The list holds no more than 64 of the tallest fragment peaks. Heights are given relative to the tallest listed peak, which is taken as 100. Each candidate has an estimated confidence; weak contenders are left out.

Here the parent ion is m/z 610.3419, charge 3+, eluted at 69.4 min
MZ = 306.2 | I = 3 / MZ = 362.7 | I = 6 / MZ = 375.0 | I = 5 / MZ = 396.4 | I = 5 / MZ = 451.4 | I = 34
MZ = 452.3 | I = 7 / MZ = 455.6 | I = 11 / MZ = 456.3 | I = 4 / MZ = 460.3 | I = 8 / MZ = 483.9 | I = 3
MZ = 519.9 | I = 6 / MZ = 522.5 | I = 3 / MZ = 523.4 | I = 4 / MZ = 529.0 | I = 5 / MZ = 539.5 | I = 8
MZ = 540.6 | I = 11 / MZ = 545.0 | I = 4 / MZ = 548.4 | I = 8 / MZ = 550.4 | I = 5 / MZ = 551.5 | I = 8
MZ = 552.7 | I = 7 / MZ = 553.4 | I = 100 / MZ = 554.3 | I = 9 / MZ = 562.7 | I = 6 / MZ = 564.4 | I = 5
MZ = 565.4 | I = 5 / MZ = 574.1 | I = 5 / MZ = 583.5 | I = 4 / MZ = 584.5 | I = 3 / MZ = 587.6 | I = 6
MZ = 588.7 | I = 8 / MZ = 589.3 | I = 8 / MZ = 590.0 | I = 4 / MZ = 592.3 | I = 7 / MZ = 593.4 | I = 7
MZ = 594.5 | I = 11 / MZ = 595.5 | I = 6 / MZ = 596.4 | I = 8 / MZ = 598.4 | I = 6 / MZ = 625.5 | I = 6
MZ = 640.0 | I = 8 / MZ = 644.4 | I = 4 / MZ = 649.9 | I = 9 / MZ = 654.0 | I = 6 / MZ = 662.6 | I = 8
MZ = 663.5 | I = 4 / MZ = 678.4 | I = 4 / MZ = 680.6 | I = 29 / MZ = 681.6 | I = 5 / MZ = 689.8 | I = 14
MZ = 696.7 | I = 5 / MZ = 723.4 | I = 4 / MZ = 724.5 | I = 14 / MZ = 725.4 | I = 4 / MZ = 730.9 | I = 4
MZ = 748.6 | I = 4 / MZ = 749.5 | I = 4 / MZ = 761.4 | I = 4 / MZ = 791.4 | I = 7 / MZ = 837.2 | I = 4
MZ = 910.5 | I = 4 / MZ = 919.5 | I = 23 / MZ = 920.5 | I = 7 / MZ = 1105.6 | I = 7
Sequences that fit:
1. [TMTpro]-VNC[Carbamidomethyl]IQWIC[Carbamidomethyl]K[TMTpro], 0.99
Mods: a TMTpro tag on the N-terminus, carbamidomethylation on C3, carbamidomethylation on C8 and a TMTpro tag on K9 | Calculated monoisotopic mass: 1827.9985 Da | Precursor error: +2.9 ppm | Explained intensity: 47% | Bonds covered: 5 of 8 | Observed mass: 1828.004 Da
Annotated peaks: {"451.4": "y1+", "724.5": "y3+", "910.5": "y4+", "455.6": "y4++", "519.9": "y5++", "678.4": "b3+", "791.4": "b4+", "919.5": "b5+", "460.3": "b5++", "1105.6": "b6+", "553.4": "b6++", "689.8": "b8++", "594.5": "y2-NH3+", "452.3": "y1+ 13C", "725.4": "y3+ 13C", "920.5": "b5+ 13C"}

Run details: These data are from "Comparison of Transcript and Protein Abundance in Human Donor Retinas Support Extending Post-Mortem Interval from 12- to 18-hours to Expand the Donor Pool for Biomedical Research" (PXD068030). The analysed material came from Homo sapiens. Conditions of this sample: material: retina (macular punch inferior to fovea); mixed in multiplex: post-mortem interval 12 h and 18 h, 7 donors; fraction: high pH fraction 34% acetonitrile. Cleaved with trypsin. The instrument in this experiment was Orbitrap Eclipse; ions were fragmented by CID. Fragment tolerance: 0.5 m/z.